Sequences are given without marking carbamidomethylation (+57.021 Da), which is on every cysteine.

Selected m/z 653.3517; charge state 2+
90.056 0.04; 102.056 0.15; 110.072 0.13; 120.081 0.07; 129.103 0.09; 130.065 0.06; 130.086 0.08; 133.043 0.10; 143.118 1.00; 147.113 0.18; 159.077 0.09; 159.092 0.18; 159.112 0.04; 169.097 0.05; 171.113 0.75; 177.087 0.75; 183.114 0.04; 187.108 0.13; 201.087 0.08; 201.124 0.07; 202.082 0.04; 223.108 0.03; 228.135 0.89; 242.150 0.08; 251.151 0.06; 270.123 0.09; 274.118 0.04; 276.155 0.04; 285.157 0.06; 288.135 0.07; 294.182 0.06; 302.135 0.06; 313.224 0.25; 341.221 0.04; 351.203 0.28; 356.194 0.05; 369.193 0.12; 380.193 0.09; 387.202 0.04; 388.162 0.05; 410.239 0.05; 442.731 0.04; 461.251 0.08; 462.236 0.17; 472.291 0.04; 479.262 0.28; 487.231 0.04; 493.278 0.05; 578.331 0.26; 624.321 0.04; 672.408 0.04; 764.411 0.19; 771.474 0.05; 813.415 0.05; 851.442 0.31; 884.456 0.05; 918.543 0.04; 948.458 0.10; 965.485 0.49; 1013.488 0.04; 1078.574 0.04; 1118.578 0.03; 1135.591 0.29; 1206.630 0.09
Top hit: VAGLNSWVQGFK
Reliability: 0.99
Precursor error: +0.9 ppm
Matched intensity: 70%
Bonds covered: 11 of 11
Protein match: Lytic murein transglycosylase (Pden_1653, A1B2K6)
Organism: Paracoccus denitrificans
Neutral mass: 1304.689 Da
Residues whose order the peaks leave open: none
Fragment assignments:
90.056 0.04 "unknown"; 102.056 0.15 "unknown"; 110.072 0.13 "unknown"; 120.081 0.07 "Imm-F"; 129.103 0.09 "y1-H2O"; 130.065 0.06 "unknown"; 130.086 0.08 "y1-NH3"; 133.043 0.10 "unknown"; 143.118 1.00 "a2"; 147.113 0.18 "y1"; 159.077 0.09 "unknown"; 159.092 0.18 "Imm-W"; 159.112 0.04 "unknown"; 169.097 0.05 "unknown"; 171.113 0.75 "b2"; 177.087 0.75 "unknown"; 183.114 0.04 "unknown"; 187.108 0.13 "unknown"; 201.087 0.08 "unknown"; 201.124 0.07 "unknown"; 202.082 0.04 "internal NS"; 223.108 0.03 "unknown"; 228.135 0.89 "b3"; 242.150 0.08 "internal AGL"; 251.151 0.06 "unknown"; 270.123 0.09 "unknown"; 274.118 0.04 "internal SW"; 276.155 0.04 "unknown"; 285.157 0.06 "internal GLN"; 288.135 0.07 "unknown"; 294.182 0.06 "y2"; 302.135 0.06 "unknown"; 313.224 0.25 "a4"; 341.221 0.04 "b4"; 351.203 0.28 "y3"; 356.194 0.05 "internal AGLN"; 369.193 0.12 "unknown"; 380.193 0.09 "unknown"; 387.202 0.04 "unknown"; 388.162 0.05 "internal NSW"; 410.239 0.05 "unknown"; 442.731 0.04 "unknown"; 461.251 0.08 "y4-H2O"; 462.236 0.17 "y4-NH3"; 472.291 0.04 "unknown"; 479.262 0.28 "y4"; 487.231 0.04 "internal NSWV"; 493.278 0.05 "unknown"; 578.331 0.26 "y5"; 624.321 0.04 "unknown"; 672.408 0.04 "unknown"; 764.411 0.19 "y6"; 771.474 0.05 "unknown"; 813.415 0.05 "unknown"; 851.442 0.31 "y7"; 884.456 0.05 "unknown"; 918.543 0.04 "unknown"; 948.458 0.10 "y8-NH3"; 965.485 0.49 "y8"; 1013.488 0.04 "unknown"; 1078.574 0.04 "y9"; 1118.578 0.03 "unknown"; 1135.591 0.29 "y10"; 1206.630 0.09 "y11"
Probable co-eluting peptide: LHEIMCPADDSHLAVEYDDHFVLSPSIR (5+, m/z 654.11): b2 251.151, b3 380.193, y4 472.291, b4 493.278, b5 624.321, y6 672.408, y7 771.474, y8 918.543

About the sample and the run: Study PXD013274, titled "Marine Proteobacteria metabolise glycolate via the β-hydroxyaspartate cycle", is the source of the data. The sample was taken from Paracoccus denitrificans PD1222. Proteolytic enzyme: trypsin. Recorded on Q Exactive.